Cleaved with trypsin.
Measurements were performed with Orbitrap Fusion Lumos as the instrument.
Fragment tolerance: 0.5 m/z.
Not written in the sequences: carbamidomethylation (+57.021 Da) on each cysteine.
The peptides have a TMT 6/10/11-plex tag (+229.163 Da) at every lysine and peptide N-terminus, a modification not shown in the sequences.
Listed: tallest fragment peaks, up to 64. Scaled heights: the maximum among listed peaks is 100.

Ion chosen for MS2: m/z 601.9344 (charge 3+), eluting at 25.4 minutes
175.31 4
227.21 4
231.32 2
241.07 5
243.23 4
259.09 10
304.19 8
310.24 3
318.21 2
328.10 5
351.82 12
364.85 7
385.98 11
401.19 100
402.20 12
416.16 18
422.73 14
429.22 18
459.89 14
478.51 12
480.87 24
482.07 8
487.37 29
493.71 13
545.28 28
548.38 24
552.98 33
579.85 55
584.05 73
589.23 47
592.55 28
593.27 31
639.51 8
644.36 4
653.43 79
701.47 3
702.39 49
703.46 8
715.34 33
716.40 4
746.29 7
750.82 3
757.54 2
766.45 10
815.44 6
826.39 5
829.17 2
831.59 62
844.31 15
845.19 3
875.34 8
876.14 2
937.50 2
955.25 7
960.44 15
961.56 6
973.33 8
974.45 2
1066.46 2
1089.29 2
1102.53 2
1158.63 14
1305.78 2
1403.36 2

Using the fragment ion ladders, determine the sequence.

Precursor neutral mass is 1802.781 Da (m/z 601.9344, charge state 3+).

Here is the y series, read from the C-terminus and starting from water plus a proton (19.018):
y1 175.31: +156.29 = R
y2 304.19: +128.88 = E
y3 401.19: +97.00 = P
y4 548.38: +147.19 = F
y(n) 715.34: +166.96 = an open gap
y(n) 844.31: +128.97 = E
y(n) 973.33: +129.02 = E
y(n) 1102.53: +129.20 = E
From the last y ion up to MH+: 701.26 = a gap that may be D + K(+229.16), after taking off the terminal +229.16 (this step gives no order)

The b ladder begins at 1.007 (a proton) and is read from the N-terminus:
b(n) 589.23: +588.22 = an open gap
b(n) 831.59: +242.36 = a gap that may be E + L/I, or N + Q (this step gives no order)
b(n) 960.44: +128.85 = E

Between the cleavages of b 589.23 and y 1102.53, by the precursor mass: 113.04 = L/I

The steps fix [588.22]LEEE[166.96]FPER, where a mass stands for residues that they leave open. Any L could be I.

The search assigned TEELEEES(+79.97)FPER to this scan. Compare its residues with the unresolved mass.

The gap of 588.22 is (+229.16)-TEE, calculated 588.296.
The gap of 166.96 is S(+79.97), calculated 166.998.
Peptide mass: 1802.781 Da (calculated).

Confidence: 99%
Fragment matches: 401.19 y3; 653.43 b9-H3PO4 2+; 831.59 b5; 579.85 b8-H3PO4 2+; 702.39 b4 or b9 2+; 589.23 b3; 715.34 y5; 487.37 y7 2+; 545.28 b7 2+; 480.87 b6 2+; 548.38 y4; 416.16 b5 2+; 844.31 y6; 960.44 b6; 1158.63 b8-H3PO4; 422.73 y6 2+; 402.20 y3 isotope; 351.82 b4 2+; 478.51 y7-H2O 2+ or y7-NH3 2+; 766.45 b11-H3PO4 2+; 973.33 y7; 875.34 y7-H3PO4; 304.19 y2; 746.29 y6-H3PO4; 955.25 y7-H2O; 815.44 b11 2+; 961.56 b6 isotope; 826.39 y6-H2O; 716.40 y5 isotope; 175.31 y1; 845.19 y6 isotope; 750.82 b10 2+; 876.14 y7-H3PO4 isotope; 1305.78 b9-H3PO4; 974.45 y7 isotope; 1102.53 y8